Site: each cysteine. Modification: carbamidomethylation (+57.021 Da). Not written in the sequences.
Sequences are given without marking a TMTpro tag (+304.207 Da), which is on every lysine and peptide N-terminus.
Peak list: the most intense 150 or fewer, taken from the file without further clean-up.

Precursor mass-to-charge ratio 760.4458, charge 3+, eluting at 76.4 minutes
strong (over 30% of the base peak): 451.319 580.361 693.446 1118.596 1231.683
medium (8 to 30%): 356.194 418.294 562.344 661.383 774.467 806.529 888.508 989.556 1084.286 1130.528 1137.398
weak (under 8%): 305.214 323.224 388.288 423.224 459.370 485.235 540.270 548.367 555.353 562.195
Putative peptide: INEINTEINQLIEK
Assignment confidence: strong, 90%
Mods: only the fixed ones; Elemental formula: C88[13C]14H173N21[15N]4O32; Theoretical neutral mass: 2278.3030 Da; Bond coverage: 11 of 13; Species: Homo sapiens; Neutral mass: 2278.316 Da; Residues whose order the peaks leave open: N2-E3, N9-Q10
Fragment matches: 305.214 = intact tag | 356.194 = internal INQ | 418.294 = b1 | 451.319 = y1 | 485.235 = internal EINQ | 580.361 = y2 | 661.383 = b3 | 693.446 = y3 | 774.467 = b4 | 806.529 = y4 | 888.508 = b5 | 989.556 = b6 | 1118.596 = b7 | 1231.683 = b8

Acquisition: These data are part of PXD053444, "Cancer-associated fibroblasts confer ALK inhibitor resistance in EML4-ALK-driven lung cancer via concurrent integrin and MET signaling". Organism(s): Homo sapiens. Urea lysis, reduction/alkylation, Lys-C digestion, TMTpro 16-plex labelling, pooling, high-pH reversed-phase fractionation into 24 concatenated fractions; nanoLC C18 120-min gradient, Q Exactive HF-X, top-20 DDA. Recorded for this sample: run type: fraction series; extract: whole proteome (no phospho-enrichment); tmt channels: vehicle (DMSO) or ALK inhibitor (AL1), monoculture or coculture with fibroblasts, 4 replicates each; fraction: 15.